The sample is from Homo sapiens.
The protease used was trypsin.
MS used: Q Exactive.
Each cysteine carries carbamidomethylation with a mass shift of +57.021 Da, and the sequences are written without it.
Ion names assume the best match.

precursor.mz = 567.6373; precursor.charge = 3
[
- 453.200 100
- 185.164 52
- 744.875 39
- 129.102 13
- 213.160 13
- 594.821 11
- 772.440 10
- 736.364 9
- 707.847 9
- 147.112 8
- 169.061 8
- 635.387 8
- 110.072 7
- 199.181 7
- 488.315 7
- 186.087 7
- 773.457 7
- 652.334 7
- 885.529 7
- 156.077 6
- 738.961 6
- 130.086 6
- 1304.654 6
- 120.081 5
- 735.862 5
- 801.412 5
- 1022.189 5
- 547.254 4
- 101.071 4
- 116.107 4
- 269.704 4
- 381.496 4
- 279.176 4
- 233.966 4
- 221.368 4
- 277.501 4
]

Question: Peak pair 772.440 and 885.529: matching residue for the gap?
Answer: Between the peaks lies a gap of 113.089, matching leucine or isoleucine (L/I), for which the residue mass is 113.084.

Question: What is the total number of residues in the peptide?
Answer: A total of 14 residues.

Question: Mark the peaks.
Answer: y1 (147.112); y3 (488.315); y4 (635.387); y5 (772.440); y6 (885.529); y9^2 (594.821); y10^2 (652.334); y12^2 (744.875); y13^2 (801.412); b2 (213.160); y1-H2O (129.102); y1-NH3 (130.086); y11-NH3^2 (707.847); y12-H2O^2 (735.862); y12-NH3^2 (736.364); a2 (185.164); internal GQ (186.087); Imm-Q (101.071); Imm-H (110.072); Imm-F (120.081)

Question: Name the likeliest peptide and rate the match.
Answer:
1. VIGQDSSEIHFK[GG]VK | firm

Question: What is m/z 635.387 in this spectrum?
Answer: m/z 635.387 = y4; the last 4 residues (FKVK), charge 1+.